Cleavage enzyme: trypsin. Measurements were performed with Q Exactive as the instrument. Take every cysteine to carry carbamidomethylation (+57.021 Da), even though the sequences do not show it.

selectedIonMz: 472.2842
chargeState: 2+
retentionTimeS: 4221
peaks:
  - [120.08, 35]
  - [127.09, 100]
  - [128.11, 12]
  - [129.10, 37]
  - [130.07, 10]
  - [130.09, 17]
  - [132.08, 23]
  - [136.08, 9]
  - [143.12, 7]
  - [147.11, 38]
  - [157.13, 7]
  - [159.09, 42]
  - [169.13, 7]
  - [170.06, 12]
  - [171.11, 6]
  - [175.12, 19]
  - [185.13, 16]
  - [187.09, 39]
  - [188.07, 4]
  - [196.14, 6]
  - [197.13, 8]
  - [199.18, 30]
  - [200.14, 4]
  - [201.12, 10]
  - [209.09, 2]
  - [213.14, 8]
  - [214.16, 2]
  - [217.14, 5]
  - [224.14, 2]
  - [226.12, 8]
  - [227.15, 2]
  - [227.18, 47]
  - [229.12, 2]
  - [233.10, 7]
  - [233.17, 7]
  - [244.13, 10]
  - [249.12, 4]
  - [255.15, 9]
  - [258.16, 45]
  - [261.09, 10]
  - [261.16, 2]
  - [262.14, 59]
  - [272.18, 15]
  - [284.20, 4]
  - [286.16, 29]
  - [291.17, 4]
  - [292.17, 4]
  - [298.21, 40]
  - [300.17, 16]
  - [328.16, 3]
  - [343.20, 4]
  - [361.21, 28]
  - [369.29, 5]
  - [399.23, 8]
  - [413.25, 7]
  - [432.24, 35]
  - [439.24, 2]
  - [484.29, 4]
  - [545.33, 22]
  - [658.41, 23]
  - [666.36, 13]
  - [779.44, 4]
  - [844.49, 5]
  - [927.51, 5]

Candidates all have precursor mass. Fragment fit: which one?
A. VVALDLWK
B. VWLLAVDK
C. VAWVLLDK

It's B: VWLLAVDK. Number of matched b and y ions: 2 for A, 8 for B and 4 for C.

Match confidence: firm
Fragment ions:
- y2, 262.14
- a2, 258.16
- W immonium, 159.09
- internal LLA, 298.21
- y1, 147.11
- y1-H2O, 129.10
- y4, 432.24
- b2, 286.16
- y3, 361.21
- y6, 658.41
- y5, 545.33
- y1-NH3, 130.09
- y2-H2O, 244.13
- internal WLL, 413.25
- y7, 844.49
- internal WLLA, 484.29
- b7-H2O, 779.44
- internal LAV, 284.20
- y3-H2O, 343.20